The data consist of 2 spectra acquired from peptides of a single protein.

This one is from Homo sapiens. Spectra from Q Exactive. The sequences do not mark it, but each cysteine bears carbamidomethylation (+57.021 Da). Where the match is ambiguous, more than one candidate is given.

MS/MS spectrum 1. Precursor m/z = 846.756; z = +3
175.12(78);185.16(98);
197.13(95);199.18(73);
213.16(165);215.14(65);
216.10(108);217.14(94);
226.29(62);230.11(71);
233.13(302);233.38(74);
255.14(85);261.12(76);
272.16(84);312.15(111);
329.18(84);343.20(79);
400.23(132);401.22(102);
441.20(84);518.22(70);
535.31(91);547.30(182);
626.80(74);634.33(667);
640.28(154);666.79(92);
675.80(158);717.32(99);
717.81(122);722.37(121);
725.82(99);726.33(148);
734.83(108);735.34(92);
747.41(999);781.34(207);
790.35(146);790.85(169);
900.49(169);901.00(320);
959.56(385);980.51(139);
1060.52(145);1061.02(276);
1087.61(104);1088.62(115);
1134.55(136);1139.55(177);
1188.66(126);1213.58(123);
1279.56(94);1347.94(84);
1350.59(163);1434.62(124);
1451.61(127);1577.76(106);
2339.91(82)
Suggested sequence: LGTFCCPTRDAATQLVLSFQPR [high, 99%]
Assignments: 747.41: y_6 | 634.33: y_5 | 959.56: y_8 | 901.00: y_16²⁺ 13C | 1061.02: b_19-H2O²⁺ | 781.34: b_14-H2O²⁺ | 547.30: y_4 | 790.85: b_14²⁺ 13C | 900.49: y_16²⁺ | 213.16: LV internal | 1350.59: b_12 | 675.80: b_12²⁺ | 640.28: b_11²⁺ | 726.33: b_13²⁺ | 790.35: b_14²⁺ | 1060.52: y_18²⁺ | 980.51: y_17²⁺ | 400.23: y_3 | 1188.66: y_10 | 1434.62: b_13-NH3 | 717.81: b_13-NH3²⁺ | 1088.62: y_9 13C | 1087.61: y_9 | 401.22: b_4-H2O | 717.32: b_13-H2O²⁺ | 185.16: LV-CO internal | 1279.56: b_11 | 666.79: b_12-H2O²⁺ | 535.31: y_9-H2O²⁺ | 255.14: y_2-NH3 | 272.16: b_3 | 343.20: TQL internal | 175.12: y_1 | 230.11: TQ internal

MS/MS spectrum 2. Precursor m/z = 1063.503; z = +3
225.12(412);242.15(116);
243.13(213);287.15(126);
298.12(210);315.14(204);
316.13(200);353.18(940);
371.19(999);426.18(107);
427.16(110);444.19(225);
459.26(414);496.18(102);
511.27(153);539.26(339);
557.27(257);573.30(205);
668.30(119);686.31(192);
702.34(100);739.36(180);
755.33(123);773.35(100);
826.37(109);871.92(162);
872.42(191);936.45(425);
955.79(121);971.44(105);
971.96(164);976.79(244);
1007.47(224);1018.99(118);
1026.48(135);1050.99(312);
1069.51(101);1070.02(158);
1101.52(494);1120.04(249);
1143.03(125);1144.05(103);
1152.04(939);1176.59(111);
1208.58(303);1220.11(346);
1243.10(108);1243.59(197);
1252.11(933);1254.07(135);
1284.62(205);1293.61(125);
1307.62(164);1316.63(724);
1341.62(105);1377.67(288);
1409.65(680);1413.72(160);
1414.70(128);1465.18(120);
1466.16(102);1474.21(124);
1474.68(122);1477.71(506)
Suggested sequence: EIQWESLTTSAAEGAHPSPLM(+15.99)PHENPASGK [high, 99%]
Assignments: 371.19: b_3 | 353.18: b_3-H2O | 1152.04: y_23²⁺ | 1252.11: y_25²⁺ | 1316.63: y_26²⁺ | 1409.65: y_27²⁺ | 1477.71: y_14 | 1101.52: y_22²⁺ | 936.45: y_9 | 459.26: y_5 | 225.12: b_2-H2O | 1220.11: y_25-CH4SO²⁺ | 539.26: b_4-H2O | 1050.99: y_21²⁺ | 1208.58: y_24²⁺ | 1377.67: y_27-CH4SO²⁺ | 557.27: b_4 | 1120.04: y_23-CH4SO²⁺ | 444.19: QWE internal | 1007.47: y_20²⁺ | 243.13: b_2 | 298.12: WE-H2O internal | 1284.62: y_26-CH4SO²⁺ | 573.30: y_6 | 315.14: QW internal | 316.13: WE internal | 1243.59: y_25-NH3²⁺ | 686.31: b_5 | 872.42: y_17²⁺ 13C | 739.36: y_14²⁺ | 1307.62: y_26-H2O²⁺ | 971.96: y_19²⁺ | 871.92: y_17²⁺ | 1413.72: y_14-CH4SO | 1070.02: y_22-CH4SO²⁺ 13C | 287.15: y_6²⁺ | 1143.03: y_23-H2O²⁺ | 1293.61: y_12 | 755.33: b_6-H2O | 1465.18: y_28-NH3²⁺ | 668.30: b_5-H2O | 1018.99: y_21-CH4SO²⁺ | 242.15: IQ internal | 1176.59: y_24-CH4SO²⁺ | 1243.10: y_25-H2O²⁺ | 426.18: QWE-H2O internal | 1069.51: y_22-CH4SO²⁺ | 702.34: y_7 | 773.35: b_6

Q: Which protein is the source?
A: G-protein coupled receptor 143 (GPR143, P51810).

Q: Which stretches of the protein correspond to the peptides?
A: LGTFCCPTRDAATQLVLSFQPR (6-27), EIQWESLTTSAAEGAHPSPLMPHENPASGK (326-355).

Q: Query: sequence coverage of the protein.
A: 52 out of 404 residues (13%).